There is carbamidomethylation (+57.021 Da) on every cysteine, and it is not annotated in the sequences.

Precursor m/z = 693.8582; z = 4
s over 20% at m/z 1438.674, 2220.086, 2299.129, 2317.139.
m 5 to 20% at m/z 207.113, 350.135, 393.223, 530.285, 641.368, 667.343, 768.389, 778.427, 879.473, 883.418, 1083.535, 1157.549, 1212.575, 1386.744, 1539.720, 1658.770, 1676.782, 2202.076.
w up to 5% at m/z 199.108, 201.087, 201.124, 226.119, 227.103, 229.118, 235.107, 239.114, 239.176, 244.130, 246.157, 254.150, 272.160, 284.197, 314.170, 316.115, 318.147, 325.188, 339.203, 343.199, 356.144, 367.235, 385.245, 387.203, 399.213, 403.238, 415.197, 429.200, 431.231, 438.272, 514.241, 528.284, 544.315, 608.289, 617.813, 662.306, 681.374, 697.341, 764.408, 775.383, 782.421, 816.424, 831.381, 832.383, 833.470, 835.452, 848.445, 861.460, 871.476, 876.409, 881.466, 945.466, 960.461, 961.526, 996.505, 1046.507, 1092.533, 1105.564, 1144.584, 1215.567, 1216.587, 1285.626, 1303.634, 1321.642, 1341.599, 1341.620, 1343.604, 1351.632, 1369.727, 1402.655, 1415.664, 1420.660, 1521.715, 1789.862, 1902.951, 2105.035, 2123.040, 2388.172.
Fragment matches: int(TP) = 199.108 | int(VT) = 201.124 | int(PE) = 227.103 | int(LD) = 229.118 | int(HT) = 239.114 | y2 = 246.157 | int(VTA-H2O) = 254.150 | int(VTA) = 272.160 | b3 = 284.197 | int(PGY) = 318.147 | int(PEE) = 356.144 | b4-H2O = 367.235 | b4 = 385.245 | y3 = 393.223 | int(PPGY) = 415.197 | int(PGYL) = 431.231 | b5-H2O = 438.272 | int(PPGYL) = 528.284 | y4 = 530.285 | int(PGYLL) = 544.315 | int(PPGYLL) = 641.368 | y11-H2O 2+ = 662.306 | y5 = 667.343 | int(PGYLLH) = 681.374 | y6 = 768.389 | y7 = 883.418 | y8 = 996.505 | y9 = 1083.535 | y10 = 1212.575 | y11 = 1341.620 | y12-H2O = 1420.660 | y12 = 1438.674 | y13-H2O = 1521.715 | y13 = 1539.720 | y14-H2O = 1658.770 | y14 = 1676.782 | y15 = 1789.862 | y16 = 1902.951 | y18-H2O = 2105.035 | y18 = 2123.040 | y19-H2O = 2202.076 | y19 = 2220.086 | y20-H2O = 2299.129 | y20 = 2317.139 | y21 = 2388.172
Candidate peptides:
- AIVTAPPGYLLHTPEESLDTHHFAR (99%)
Molecular formula: C126H190N34O37
Calculated mass: 2771.4031 Da
From protein: OtcR (otcR, A0A0C5CMX1)
Location: 85-109
Taxon: Streptomyces rimosus
Measured neutral mass: 2771.404 Da
Residues whose order the peaks leave open: A1-V3, G8-Y9, A24-R25

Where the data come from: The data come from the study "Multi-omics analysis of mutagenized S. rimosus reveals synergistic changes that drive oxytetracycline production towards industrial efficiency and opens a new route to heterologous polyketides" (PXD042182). Organism of origin: Streptomyces rimosus subsp. rimosus. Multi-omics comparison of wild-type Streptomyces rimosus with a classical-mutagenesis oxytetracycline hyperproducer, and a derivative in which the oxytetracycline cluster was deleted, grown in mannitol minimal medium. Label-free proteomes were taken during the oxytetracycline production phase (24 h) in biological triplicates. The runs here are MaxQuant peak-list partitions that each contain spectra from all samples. Sample conditions: material: cells. The enzyme used for digestion was trypsin. Recorded on Q Exactive HF. Where isotope peaks gave a fragment's charge, it was converted to its singly charged m/z.